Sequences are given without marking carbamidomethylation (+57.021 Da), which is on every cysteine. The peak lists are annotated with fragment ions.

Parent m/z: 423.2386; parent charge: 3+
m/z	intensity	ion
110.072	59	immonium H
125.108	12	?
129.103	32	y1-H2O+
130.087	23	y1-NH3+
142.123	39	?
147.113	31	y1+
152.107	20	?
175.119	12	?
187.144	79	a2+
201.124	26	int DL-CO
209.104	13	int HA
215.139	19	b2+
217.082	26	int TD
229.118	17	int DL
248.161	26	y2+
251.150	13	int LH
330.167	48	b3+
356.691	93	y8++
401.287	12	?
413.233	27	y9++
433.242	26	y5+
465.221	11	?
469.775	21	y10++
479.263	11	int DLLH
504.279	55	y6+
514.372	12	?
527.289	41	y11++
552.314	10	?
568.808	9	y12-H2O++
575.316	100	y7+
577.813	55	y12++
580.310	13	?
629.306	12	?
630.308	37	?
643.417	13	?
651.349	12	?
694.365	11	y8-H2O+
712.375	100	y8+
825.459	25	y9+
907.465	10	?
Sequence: LTDLLHAAGGATK
Estimated confidence: 0.99
Formula: C55H94N16O18; Mass error: +0.6 ppm; Explained intensity: 82%; Backbone bonds with an ion: 10 of 12; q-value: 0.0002; Protein: Putative polysaccharide biosynthesis protein (PBR_1868, D8DUW5); Position in protein: 649-661; Observed mass: 1266.694 Da; Order not fixed by the main ion series: G9-A11

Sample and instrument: The sample analysed here came from Segatella baroniae B14. Conditions of this sample: strain: B14; material: cells; medium: M2-B. Protease: trypsin. Spectra were recorded on Q Exactive HF using HCD fragmentation.